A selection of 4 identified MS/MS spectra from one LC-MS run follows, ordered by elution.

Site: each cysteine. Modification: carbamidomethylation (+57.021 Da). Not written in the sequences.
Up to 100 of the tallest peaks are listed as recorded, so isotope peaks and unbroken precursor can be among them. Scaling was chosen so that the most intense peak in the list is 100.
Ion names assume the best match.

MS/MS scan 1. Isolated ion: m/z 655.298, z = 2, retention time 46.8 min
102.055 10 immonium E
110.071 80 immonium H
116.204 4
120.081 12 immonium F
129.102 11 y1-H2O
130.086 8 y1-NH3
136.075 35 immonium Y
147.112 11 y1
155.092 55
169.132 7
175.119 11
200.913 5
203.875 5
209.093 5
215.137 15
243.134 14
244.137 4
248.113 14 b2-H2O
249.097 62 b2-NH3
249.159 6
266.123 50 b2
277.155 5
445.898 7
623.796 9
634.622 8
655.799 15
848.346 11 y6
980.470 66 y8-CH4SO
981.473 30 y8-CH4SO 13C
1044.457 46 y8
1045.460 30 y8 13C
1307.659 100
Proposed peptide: HQPVFDEYM[+15.9949]K [0.90]
Formula: C59H84N14O18S
Theoretical neutral mass: 1308.5809 Da
Matched intensity: 63%
Protein: Dynein-1, subspecies f (Dhc98D, Q9VAV5)
Order taken from the database: H1-Q2, P3-V4, F5-M9

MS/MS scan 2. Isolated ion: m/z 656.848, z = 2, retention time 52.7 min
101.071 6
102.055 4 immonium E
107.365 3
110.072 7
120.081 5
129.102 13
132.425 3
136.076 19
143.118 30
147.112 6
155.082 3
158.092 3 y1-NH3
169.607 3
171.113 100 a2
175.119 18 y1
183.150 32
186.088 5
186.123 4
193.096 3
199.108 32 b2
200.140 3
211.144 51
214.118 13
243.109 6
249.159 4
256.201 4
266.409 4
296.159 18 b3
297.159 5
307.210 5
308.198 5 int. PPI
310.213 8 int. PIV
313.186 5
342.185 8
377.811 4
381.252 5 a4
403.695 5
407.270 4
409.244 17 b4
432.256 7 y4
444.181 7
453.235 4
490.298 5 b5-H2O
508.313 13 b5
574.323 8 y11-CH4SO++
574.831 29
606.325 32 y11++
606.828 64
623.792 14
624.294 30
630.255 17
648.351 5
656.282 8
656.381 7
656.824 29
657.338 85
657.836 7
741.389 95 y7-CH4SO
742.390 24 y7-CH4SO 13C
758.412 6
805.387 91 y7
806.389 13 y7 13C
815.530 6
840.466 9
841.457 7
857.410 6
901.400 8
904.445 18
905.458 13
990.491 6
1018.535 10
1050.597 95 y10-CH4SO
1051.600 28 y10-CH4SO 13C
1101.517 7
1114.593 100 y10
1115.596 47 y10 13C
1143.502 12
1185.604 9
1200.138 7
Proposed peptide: TPPIVPM[+15.9949]ESGLR [0.99]
Formula: C57H97N15O18S
Theoretical neutral mass: 1311.6857 Da
Matched intensity: 53%
Protein: GH14048p (anon-WO0140519.212, Q9VE97)
Order taken from the database: P6-E8, S9-L11

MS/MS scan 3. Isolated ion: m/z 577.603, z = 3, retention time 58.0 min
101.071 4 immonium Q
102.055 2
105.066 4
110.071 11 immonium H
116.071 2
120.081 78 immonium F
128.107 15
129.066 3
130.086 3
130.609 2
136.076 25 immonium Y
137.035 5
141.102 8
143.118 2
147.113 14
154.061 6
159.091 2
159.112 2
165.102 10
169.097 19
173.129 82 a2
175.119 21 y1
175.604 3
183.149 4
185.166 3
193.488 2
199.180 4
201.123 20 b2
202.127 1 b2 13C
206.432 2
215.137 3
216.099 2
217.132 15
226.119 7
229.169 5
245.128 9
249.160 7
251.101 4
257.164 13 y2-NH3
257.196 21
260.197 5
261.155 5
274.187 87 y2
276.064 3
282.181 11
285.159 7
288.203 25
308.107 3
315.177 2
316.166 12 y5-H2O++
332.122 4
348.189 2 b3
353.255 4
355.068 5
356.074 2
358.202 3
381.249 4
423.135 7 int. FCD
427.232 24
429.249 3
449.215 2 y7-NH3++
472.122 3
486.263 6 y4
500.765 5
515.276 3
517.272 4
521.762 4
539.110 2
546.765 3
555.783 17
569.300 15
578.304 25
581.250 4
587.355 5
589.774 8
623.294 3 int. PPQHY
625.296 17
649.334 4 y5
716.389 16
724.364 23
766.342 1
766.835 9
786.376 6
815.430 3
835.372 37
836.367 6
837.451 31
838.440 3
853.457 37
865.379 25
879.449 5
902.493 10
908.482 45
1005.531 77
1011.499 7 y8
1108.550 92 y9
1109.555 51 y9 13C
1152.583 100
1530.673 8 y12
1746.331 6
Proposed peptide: SIFCDPPQHYPDVR [0.99]
Formula: C77H111N21O23S
Theoretical neutral mass: 1729.7882 Da
Matched intensity: 39%
Order taken from the database: S1-I2, C4-D5, P7-H9, P11-D12
Apparently also in the isolation window: FPALVNSYNK [z=2] - 147.113 [y1], 245.128 [b2], 261.155 [y2], 429.249 [b4], 625.296 [y5], 724.364 [y6], 908.482 [y8], 1005.531 [y9]

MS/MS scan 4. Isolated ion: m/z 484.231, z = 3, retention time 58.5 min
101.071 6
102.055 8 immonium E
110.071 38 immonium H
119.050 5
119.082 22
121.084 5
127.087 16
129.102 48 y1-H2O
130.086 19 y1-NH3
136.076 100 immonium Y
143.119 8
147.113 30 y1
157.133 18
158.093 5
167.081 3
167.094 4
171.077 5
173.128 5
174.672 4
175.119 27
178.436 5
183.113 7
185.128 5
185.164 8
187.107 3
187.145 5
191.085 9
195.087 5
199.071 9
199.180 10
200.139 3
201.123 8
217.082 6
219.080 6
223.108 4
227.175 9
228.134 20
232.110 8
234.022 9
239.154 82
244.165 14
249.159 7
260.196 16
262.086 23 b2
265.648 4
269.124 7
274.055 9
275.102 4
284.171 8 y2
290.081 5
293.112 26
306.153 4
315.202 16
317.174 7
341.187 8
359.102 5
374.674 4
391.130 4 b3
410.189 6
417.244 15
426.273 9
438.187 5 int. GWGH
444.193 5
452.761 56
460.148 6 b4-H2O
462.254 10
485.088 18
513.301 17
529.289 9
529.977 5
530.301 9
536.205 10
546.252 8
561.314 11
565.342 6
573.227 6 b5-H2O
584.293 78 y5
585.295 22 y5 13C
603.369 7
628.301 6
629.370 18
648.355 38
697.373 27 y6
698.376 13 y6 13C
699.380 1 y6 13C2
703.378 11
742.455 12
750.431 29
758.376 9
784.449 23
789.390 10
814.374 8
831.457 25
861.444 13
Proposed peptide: TCESIYLGWGHK [0.99]
Formula: C65H95N17O19S
Theoretical neutral mass: 1449.6711 Da
Matched intensity: 33%
Order taken from the database: T1-C2, S4-Y6, G8-G10

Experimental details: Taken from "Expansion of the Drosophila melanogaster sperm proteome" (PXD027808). The analysed material came from Drosophila melanogaster. The sample: strain: w1118; material: sperm from seminal vesicles; time: 7 days old; medium: cornmeal medium. The digesting enzyme was trypsin. The spectra were recorded on Q Exactive.